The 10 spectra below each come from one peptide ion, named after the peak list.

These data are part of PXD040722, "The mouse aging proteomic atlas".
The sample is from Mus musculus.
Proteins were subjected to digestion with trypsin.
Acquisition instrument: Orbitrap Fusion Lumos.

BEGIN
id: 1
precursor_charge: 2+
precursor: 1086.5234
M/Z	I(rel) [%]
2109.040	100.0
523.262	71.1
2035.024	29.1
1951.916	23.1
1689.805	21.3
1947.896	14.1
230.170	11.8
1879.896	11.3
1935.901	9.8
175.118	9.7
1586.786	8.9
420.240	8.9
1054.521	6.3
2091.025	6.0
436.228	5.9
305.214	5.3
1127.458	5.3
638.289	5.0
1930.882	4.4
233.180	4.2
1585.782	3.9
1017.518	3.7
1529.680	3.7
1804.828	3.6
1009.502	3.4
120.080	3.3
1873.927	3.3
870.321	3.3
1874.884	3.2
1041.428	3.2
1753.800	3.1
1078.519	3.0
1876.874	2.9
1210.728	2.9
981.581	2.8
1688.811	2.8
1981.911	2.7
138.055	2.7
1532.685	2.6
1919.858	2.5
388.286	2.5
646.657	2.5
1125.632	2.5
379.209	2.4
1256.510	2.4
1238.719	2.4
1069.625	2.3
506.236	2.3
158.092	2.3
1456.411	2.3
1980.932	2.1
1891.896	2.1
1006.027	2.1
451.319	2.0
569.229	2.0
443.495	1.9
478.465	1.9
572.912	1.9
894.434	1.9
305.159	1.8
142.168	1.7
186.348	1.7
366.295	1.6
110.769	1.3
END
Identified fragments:
- 523.262: y5
- 175.118: y1
- 420.240: b1
- 1054.521: precursor-CH4SO^2+
- 436.228: y4
- 305.214: tag ion
- 1127.458: y11-CH4SO
- 638.289: y6
- 1585.782: b9-CH4SO
- 120.080: imm(F)
- 870.321: y8-CH4SO
- 1210.728: a6
- 981.581: b3
- 1125.632: b5
- 379.209: y3
- 1238.719: b6
- 506.236: y5-NH3
- 158.092: y1-NH3
- 305.159: y2-NH3
Sequence: [+304.2071]-DK[+304.2071]ESGIC[+45.9877]M[+15.9949]DSGGFR
Est. probability: 0.90

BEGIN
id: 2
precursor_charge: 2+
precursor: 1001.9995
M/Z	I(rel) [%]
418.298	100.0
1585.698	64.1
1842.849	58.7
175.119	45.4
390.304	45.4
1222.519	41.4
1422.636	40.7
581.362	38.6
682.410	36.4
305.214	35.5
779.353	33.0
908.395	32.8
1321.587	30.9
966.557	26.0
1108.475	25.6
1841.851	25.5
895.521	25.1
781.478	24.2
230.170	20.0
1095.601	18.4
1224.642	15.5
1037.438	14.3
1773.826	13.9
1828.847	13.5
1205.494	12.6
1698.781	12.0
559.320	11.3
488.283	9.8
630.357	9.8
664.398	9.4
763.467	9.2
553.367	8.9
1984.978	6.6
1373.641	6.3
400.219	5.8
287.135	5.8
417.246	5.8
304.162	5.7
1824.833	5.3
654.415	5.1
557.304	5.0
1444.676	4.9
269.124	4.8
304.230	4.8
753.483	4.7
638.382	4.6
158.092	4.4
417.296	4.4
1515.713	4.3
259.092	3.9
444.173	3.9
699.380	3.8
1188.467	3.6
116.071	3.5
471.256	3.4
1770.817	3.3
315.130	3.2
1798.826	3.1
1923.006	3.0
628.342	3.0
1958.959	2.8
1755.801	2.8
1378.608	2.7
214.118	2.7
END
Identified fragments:
- 418.298: b1
- 1585.698: y14
- 175.119: y1
- 390.304: a1
- 1222.519: y11
- 1422.636: y13
- 581.362: b2
- 682.410: b3
- 305.214: tag ion
- 779.353: y7
- 908.395: y8
- 1321.587: y12
- 966.557: b6
- 1108.475: y10
- 895.521: b5
- 781.478: b4
- 1095.601: b7
- 1224.642: b8
- 1037.438: y9
- 1205.494: y11-NH3
- 559.320: y5
- 488.283: y4
- 630.357: y6
- 664.398: b3-H2O
- 763.467: b4-H2O
- 553.367: a2
- 1373.641: b9
- 400.219: y3-NH3
- 287.135: y2-NH3
- 417.246: y3
- 304.162: y2
- 654.415: a3
- 1444.676: b10
- 753.483: a4
- 158.092: y1-NH3
- 1515.713: b11
- 259.092: int(EE)
- 444.173: int(NAEE)
- 471.256: y4-NH3
- 315.130: int(NAE)
- 214.118: int(VN)
Sequence: [+304.2071]-LYTVNAEEC[+45.9877]AAALER
Est. probability: 0.90

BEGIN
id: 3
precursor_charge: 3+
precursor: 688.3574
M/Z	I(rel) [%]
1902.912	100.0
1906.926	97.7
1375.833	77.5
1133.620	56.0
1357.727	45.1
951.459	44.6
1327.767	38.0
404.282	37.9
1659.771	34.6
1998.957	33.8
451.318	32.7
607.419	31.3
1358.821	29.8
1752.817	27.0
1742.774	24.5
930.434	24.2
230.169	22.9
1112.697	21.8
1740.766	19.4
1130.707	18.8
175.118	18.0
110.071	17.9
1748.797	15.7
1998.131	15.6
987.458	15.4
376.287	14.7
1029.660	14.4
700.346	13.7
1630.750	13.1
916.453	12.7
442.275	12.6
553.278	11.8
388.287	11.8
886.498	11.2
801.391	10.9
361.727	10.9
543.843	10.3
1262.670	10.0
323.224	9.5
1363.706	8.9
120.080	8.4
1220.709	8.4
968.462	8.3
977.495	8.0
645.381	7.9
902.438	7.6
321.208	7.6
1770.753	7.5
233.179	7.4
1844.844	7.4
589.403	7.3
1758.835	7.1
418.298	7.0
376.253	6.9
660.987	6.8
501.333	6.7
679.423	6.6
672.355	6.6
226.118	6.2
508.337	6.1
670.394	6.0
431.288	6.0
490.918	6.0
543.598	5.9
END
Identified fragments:
- 1133.620: y7
- 404.282: b1
- 1659.771: y11
- 451.318: y1
- 607.419: y2
- 930.434: b5
- 987.458: b6
- 376.287: a1
- 700.346: b3
- 553.278: b2
- 801.391: b4
- 361.727: y3^2+
- 1262.670: y8
- 1363.706: y9
- 120.080: imm(F)
- 902.438: a5
- 672.355: a3
Sequence: [+304.2071]-VC[+45.9877]FTEGPQEDRK[+304.2071]
Est. probability: 0.90

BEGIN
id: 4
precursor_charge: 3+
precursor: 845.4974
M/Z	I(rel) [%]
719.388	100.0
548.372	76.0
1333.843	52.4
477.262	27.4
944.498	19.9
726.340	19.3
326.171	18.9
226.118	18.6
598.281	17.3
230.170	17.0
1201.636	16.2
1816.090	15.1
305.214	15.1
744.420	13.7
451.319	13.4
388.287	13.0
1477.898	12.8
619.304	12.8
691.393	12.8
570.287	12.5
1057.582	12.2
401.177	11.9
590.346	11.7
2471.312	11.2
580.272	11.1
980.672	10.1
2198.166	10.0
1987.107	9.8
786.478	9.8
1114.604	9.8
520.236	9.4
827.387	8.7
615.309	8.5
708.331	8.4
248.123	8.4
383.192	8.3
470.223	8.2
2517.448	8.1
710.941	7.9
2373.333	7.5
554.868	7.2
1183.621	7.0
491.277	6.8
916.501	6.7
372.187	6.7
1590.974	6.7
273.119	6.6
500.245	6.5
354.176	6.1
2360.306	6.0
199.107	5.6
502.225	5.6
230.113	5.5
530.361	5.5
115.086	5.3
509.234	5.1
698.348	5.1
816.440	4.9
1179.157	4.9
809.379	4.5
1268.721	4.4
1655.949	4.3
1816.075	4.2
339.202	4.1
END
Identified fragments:
- 719.388: b4
- 548.372: y2
- 1333.843: y6
- 477.262: b2
- 944.498: b6
- 226.118: int(PQ)
- 1201.636: b9
- 1816.090: y11
- 305.214: tag ion
- 451.319: y1
- 1477.898: y8
- 691.393: a4
- 1057.582: b7
- 590.346: b3
- 980.672: y3
- 1987.107: b13
- 786.478: int(PQQK[+304.2071])
- 1114.604: b8
- 710.941: y7^2+
- 554.868: y4^2+
- 1183.621: b9-H2O
- 916.501: a6
- 1590.974: y9
- 354.176: int(PQQ)
- 530.361: y2-H2O
- 816.440: b5
- 339.202: int(PQL)
Sequence: [+304.2071]-GDLEPQLGSPQQK[+304.2071]PK[+304.2071]
Est. probability: 0.99

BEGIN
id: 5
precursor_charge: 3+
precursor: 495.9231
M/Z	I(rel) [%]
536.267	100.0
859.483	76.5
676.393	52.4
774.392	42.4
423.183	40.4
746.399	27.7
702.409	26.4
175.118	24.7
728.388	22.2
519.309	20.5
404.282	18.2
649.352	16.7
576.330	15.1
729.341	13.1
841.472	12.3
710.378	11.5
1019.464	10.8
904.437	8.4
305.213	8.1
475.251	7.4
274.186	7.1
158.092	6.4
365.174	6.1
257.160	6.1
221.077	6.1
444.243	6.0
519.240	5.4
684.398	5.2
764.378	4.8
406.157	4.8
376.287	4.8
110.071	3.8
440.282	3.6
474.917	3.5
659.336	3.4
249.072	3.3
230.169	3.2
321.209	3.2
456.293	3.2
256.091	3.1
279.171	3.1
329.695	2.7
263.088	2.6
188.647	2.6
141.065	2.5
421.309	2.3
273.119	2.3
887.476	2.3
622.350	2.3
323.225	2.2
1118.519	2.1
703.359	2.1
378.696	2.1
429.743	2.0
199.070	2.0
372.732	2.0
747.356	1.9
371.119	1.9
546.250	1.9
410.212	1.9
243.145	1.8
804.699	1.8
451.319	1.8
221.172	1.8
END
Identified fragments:
- 536.267: y4
- 423.183: y3
- 175.118: y1
- 404.282: b1
- 649.352: y5
- 904.437: y8-CH4SO
- 305.213: tag ion
- 274.186: y2
- 158.092: y1-NH3
- 257.160: y2-NH3
- 519.240: y4-NH3
- 764.378: y6
- 406.157: y3-NH3
- 376.287: a1
- 747.356: y6-NH3
Sequence: [+304.2071]-VNGM[+15.9949]DILC[+45.9877]VR
Est. probability: 0.90

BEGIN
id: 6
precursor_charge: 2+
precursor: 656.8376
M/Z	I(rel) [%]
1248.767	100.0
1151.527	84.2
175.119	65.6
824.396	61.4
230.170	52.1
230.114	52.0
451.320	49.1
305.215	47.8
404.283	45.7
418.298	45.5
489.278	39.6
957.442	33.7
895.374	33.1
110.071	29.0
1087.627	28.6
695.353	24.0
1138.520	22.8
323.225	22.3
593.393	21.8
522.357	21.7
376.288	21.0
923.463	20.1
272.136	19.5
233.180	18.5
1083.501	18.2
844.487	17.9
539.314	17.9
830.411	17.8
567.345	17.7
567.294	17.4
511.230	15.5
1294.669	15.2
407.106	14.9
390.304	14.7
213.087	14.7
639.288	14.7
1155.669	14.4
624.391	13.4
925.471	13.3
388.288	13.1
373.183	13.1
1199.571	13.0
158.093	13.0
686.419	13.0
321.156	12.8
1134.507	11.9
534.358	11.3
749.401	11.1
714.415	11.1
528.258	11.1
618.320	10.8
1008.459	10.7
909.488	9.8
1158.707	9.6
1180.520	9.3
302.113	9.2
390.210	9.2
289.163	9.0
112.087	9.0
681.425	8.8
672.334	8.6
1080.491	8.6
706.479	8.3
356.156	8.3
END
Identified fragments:
- 175.119: y1
- 824.396: b4
- 305.215: tag ion
- 418.298: b1
- 489.278: y4
- 895.374: y7
- 695.353: b3
- 923.463: b5
- 272.136: y2-NH3
- 567.294: b2
- 407.106: int(C[+45.9877]QE)
- 390.304: a1
- 373.183: y3-NH3
- 158.093: y1-NH3
- 618.320: y5
- 390.210: y3
- 289.163: y2
- 112.087: imm(R-NH3)
Sequence: [+304.2071]-LC[+45.9877]QEVTNR
Est. probability: 0.90

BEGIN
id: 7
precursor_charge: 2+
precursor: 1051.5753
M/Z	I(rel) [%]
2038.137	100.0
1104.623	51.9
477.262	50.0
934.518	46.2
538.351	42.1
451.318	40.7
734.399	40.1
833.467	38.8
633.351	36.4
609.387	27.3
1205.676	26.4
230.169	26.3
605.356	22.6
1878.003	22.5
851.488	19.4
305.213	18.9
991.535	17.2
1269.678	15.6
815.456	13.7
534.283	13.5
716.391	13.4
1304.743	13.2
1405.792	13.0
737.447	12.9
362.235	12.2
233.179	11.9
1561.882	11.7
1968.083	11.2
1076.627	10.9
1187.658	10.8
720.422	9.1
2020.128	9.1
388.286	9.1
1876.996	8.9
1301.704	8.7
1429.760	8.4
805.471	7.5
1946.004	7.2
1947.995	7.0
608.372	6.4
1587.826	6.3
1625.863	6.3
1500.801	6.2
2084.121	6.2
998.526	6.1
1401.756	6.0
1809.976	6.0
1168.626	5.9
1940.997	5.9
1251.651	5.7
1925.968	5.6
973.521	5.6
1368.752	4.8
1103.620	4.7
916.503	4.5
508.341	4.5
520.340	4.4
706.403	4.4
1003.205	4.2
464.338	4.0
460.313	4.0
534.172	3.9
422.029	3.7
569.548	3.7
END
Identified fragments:
- 1104.623: b9
- 477.262: b2
- 934.518: b7
- 538.351: y2
- 451.318: y1
- 734.399: b5
- 833.467: b6
- 633.351: b4
- 609.387: y3
- 1205.676: y9-CH4SO
- 605.356: a4
- 851.488: y5
- 305.213: tag ion
- 991.535: b8
- 1269.678: y9
- 815.456: b6-H2O
- 534.283: b3
- 716.391: b5-H2O
- 1304.743: y10-CH4SO
- 1405.792: y11-CH4SO
- 737.447: y4
- 362.235: b1
- 1561.882: y13-CH4SO
- 1076.627: a9
- 1187.658: b10-CH4SO
- 720.422: y4-NH3
- 1301.704: b11-CH4SO
- 1429.760: b12-CH4SO
- 805.471: a6
- 1587.826: b14-CH4SO
- 1500.801: b13-CH4SO
- 998.526: y6
- 1168.626: y8
- 1251.651: b10
- 973.521: b8-H2O
- 1368.752: y10
- 916.503: b7-H2O
- 520.340: y2-H2O
- 706.403: a5
Sequence: [+304.2071]-GDGVTVTGLM[+15.9949]NQASK[+304.2071]
Est. probability: 0.99

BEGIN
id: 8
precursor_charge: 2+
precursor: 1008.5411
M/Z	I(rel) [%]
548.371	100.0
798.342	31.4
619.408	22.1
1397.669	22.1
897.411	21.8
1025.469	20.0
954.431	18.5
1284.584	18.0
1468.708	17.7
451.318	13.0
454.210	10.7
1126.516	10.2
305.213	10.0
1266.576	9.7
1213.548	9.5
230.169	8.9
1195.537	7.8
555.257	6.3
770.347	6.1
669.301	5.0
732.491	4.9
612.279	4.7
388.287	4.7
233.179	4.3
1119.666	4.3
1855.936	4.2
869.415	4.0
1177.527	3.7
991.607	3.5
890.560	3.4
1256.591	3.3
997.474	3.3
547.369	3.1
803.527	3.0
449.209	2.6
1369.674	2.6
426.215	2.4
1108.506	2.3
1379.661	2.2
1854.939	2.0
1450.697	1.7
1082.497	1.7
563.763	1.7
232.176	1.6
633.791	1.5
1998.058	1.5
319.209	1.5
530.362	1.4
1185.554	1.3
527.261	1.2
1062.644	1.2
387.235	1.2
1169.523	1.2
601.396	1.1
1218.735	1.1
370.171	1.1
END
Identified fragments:
- 548.371: y2
- 798.342: b5
- 619.408: y3
- 1397.669: b12
- 897.411: b6
- 1025.469: b8
- 954.431: b7
- 1284.584: b11
- 1468.708: b13
- 451.318: y1
- 454.210: b1
- 1126.516: b9
- 305.213: tag ion
- 1266.576: b11-H2O
- 1213.548: b10
- 1195.537: b10-H2O
- 555.257: b2
- 770.347: a5
- 669.301: b4
- 732.491: y4
- 612.279: b3
- 1119.666: y9
- 869.415: a6
- 991.607: y7
- 890.560: y6
- 1256.591: a11
- 997.474: a8
- 803.527: y5
- 1369.674: a12
- 426.215: a1
- 1108.506: b9-H2O
- 1379.661: b12-H2O
- 1450.697: b13-H2O
- 530.362: y2-H2O
- 1185.554: a10
- 527.261: a2
- 1062.644: y8
- 601.396: y3-H2O
- 1218.735: y10
Sequence: [+304.2071]-C[+45.9877]TGGEVGATSALAPK[+304.2071]
Est. probability: 0.90

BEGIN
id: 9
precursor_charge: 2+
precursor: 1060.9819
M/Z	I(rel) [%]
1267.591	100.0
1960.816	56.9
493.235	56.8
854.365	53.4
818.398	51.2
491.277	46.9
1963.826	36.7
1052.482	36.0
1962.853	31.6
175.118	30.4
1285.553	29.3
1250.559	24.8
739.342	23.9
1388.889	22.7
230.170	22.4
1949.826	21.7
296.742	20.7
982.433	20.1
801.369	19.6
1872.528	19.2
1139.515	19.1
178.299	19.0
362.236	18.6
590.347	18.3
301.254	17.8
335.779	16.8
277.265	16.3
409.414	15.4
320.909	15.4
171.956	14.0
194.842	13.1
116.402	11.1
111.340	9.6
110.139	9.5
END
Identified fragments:
- 1267.591: y12
- 493.235: y5
- 854.365: b5
- 818.398: y8
- 491.277: b2
- 1052.482: y10
- 175.118: y1
- 1285.553: b9-H2O
- 1250.559: y12-NH3
- 739.342: b4
- 982.433: b6
- 801.369: y8-NH3
- 1139.515: y11
- 362.236: b1
- 590.347: b3
Sequence: [+304.2071]-GEVC[+45.9877]DQSSFPVESSSGR
Est. probability: 0.90

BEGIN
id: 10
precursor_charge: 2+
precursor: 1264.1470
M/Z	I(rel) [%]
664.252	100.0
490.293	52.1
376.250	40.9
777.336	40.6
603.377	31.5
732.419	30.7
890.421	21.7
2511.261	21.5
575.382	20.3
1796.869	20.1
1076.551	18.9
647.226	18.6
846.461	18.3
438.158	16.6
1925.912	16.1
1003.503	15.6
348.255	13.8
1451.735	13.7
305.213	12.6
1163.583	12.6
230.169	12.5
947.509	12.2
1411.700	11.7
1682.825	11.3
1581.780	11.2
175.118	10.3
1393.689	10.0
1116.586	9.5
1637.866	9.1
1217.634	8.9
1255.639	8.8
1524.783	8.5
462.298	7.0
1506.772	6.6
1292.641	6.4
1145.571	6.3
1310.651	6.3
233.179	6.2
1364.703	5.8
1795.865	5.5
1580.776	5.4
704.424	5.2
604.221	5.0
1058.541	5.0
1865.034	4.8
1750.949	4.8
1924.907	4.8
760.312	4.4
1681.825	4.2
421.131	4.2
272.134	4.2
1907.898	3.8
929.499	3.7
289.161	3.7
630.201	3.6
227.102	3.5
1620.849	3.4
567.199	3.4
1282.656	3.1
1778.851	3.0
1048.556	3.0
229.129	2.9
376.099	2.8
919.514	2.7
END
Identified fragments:
- 664.252: y5
- 490.293: b2
- 376.250: b1
- 777.336: y6
- 603.377: b3
- 732.419: b4
- 890.421: y7
- 575.382: a3
- 1076.551: b7
- 647.226: y5-NH3
- 846.461: b5
- 438.158: y3
- 1003.503: y8
- 348.255: a1
- 1451.735: y12
- 305.213: tag ion
- 1163.583: b8
- 947.509: b6
- 1411.700: b10
- 175.118: y1
- 1393.689: b10-H2O
- 1116.586: y9
- 1637.866: b12
- 1217.634: y10
- 1255.639: precursor-NH3^2+
- 1524.783: b11
- 462.298: a2
- 1506.772: b11-H2O
- 1292.641: b9-H2O
- 1145.571: b8-H2O
- 1310.651: b9
- 1364.703: y11
- 1795.865: y15
- 1580.776: y13
- 704.424: a4
- 1058.541: b7-H2O
- 1750.949: b13
- 1924.907: y16
- 760.312: y6-NH3
- 1681.825: y14
- 421.131: y3-NH3
- 272.134: y2-NH3
- 1907.898: y16-NH3
- 929.499: b6-H2O
- 289.161: y2
- 227.102: int(PE)
- 1620.849: b12-NH3
- 567.199: y4
- 1282.656: a9
- 1778.851: y15-NH3
- 1048.556: a7
- 376.099: int(PEC[+45.9877])
- 919.514: a6
Sequence: [+304.2071]-ANIENTESFTLLIIPEC[+45.9877]NR
Est. probability: 0.90